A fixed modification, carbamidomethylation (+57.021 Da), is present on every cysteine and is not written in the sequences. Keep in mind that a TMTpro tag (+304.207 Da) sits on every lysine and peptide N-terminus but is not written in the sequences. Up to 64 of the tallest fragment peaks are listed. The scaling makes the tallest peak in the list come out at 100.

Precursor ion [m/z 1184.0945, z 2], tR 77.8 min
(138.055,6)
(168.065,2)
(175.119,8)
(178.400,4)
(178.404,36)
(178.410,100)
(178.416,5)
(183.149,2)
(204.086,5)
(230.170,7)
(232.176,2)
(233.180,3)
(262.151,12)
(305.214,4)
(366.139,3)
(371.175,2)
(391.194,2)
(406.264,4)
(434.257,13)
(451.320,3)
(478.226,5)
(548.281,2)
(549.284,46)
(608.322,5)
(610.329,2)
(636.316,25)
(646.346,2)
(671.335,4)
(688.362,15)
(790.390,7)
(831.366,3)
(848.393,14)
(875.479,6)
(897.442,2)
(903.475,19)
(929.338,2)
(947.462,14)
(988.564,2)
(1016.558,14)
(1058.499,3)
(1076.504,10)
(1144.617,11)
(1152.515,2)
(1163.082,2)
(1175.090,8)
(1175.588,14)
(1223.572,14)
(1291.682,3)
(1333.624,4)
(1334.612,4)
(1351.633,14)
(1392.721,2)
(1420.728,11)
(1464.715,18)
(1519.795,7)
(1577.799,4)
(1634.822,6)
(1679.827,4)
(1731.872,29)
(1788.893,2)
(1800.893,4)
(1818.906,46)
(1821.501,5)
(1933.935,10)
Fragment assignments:
| m/z | ion |
|---|---|
| 175.12 | y1 |
| 262.15 | y2 |
| 391.19 | y3 |
| 478.23 | y4 |
| 688.36 | y6 |
| 848.39 | y7 |
| 947.46 | y8 |
| 1076.50 | y9 |
| 1223.57 | y10 |
| 1351.63 | y11 |
| 1464.72 | y12 |
| 1577.80 | y13 |
| 1634.82 | y14 |
| 1731.87 | y15 |
| 1818.91 | y16 |
| 1933.94 | y17 |
| 434.26 | b1 |
| 549.28 | b2 |
| 636.32 | b3 |
| 790.39 | b5 |
| 903.48 | b6 |
| 1016.56 | b7 |
| 1144.62 | b8 |
| 1291.68 | b9 |
| 1420.73 | b10 |
| 1519.80 | b11 |
| 1679.83 | b12 |
| 671.34 | y6-NH3 |
| 831.37 | y7-NH3 |
| 1058.50 | y9-H2O |
| 1333.62 | y11-H2O |
| 1334.61 | y11-NH3 |
| 1800.89 | y16-H2O |
| 406.26 | a1 |
| 608.32 | a3 |
| 875.48 | a6 |
| 988.56 | a7 |
| 1175.09 | prec-H2O 2+ |
| 1175.59 | prec-NH3 2+ |
| 371.18 | internal CPL |
| 305.21 | tag ion |
Ranked matches: {"EDSPGLLQFEVCPLSESR": "99%"}
PTMs: only the fixed ones
Elemental formula: C96[13C]7H164N24[15N]2O35S
Measured neutral mass: 2366.174 Da
Stretches of unproven order: P13-L14

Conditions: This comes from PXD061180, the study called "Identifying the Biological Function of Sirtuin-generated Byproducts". The material is from Homo sapiens. Sample conditions: strain: HCT116; material: cell lysate; extract: soluble fraction after 48-58 °C heat gradient; multiplexed treatments: water control, O-acetyl-ADP-ribose, ADP-ribose, nicotinamide, NAD, AMP (1 mM each). Enzyme: trypsin. Note that the data were acquired on Orbitrap Fusion Lumos with HCD fragmentation.